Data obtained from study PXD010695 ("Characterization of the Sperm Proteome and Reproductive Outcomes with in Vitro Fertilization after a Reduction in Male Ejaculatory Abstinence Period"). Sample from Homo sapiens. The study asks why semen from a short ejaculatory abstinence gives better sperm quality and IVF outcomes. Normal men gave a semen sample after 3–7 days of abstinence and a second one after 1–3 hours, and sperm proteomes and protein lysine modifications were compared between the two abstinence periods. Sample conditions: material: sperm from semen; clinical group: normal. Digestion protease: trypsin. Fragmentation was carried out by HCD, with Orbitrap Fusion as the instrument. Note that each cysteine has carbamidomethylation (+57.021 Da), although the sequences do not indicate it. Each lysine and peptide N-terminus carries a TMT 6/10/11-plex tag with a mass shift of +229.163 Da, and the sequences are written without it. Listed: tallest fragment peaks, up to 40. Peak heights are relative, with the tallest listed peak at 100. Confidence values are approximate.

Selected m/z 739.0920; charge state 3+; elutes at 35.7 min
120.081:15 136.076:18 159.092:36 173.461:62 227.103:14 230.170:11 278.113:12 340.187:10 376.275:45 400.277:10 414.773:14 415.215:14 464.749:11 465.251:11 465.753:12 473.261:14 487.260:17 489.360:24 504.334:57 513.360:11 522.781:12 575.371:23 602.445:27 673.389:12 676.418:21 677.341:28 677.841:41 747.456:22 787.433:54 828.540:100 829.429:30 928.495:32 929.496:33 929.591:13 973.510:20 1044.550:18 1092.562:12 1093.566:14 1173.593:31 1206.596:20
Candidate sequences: {"VALCNWAELTPELLK": "very strong"}
Precursor error: +2.4 ppm
Matched intensity: 46%
Bonds covered: 12 of 14
Taxon: Homo sapiens
Order taken from the database: V1-A2, P11-E12
Assignments:
imm. W 159.092
internal-PE 227.103
whole tag 230.170
internal-PEL 340.187
y1 376.275
b2 400.277
y5 2+ 414.773
y2 489.360
b3 513.360
y3 602.445
b4 673.389
b5 787.433
y5 828.540
y6 929.591
b6 973.510
b7 1044.550
b8 1173.593
Probable second peptide in the scan: DINQEVYNFLATAGAK, 3+, precursor 738.07. Ions: y3 504.334, y4 575.371, y5 676.418, y6 747.456, b5 829.429, b6 928.495